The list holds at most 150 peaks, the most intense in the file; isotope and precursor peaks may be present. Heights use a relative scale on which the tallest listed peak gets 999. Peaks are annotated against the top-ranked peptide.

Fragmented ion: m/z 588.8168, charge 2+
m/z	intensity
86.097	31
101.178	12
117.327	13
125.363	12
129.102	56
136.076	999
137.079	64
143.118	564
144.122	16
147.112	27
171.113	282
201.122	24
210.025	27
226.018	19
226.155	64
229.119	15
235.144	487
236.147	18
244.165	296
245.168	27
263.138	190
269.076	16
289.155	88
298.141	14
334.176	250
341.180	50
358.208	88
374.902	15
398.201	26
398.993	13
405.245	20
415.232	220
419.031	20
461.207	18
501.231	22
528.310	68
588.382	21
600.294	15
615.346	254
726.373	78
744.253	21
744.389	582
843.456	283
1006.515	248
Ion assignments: 147.112 y1 +K, 244.165 y2 +P, 358.208 y3 +N, 415.232 y4 +G, 528.310 y5 +I, 615.346 y6 +S, 744.389 y7 +E, 843.456 y8 +V, 1006.515 y9 +Y, 171.113 b2 +AV, 334.176 b3 +Y, 129.102 y1-H2O, 226.155 y2-H2O, 341.180 y3-NH3, 398.201 y4-NH3, 726.373 y7-H2O, 143.118 a2, 201.122 internal-SI, 229.119 internal-VE, 235.144 internal-VY-CO, 263.138 internal-VY, 86.097 immonium L/I, 136.076 immonium Y, 137.079 immonium Y iso1, 144.122 a2 iso1, 236.147 internal-VY-CO iso1, 245.168 y2 iso1
Sequence: AVYVESIGNPK
Conf.: 99%
Modified residues: none
Molecular formula: C53H85N13O17
Precursor error: +0.3 ppm
Bond coverage: 9 of 10
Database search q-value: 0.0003
From protein: O-acetylhomoserine aminocarboxypropyltransferase (BJF96_g5027, A0A2J8F474)
Residues: 152-162
Protein's organism: Verticillium dahliae
Precursor neutral mass: 1175.619 Da
Residues whose order the peaks leave open: A1-V2

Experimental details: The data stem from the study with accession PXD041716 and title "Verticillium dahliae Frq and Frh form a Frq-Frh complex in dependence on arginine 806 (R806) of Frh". Material from Verticillium dahliae JR2 was analysed. Conditions of this sample: strain: JR2; material: mycelium; medium: simulated xylem medium; time: 2 days; extract: GFP pull-down eluate. Digestion of the proteins employed trypsin. MS instrument: Q Exactive HF. The software merged each recognised isotope cluster into one peak at charge 1.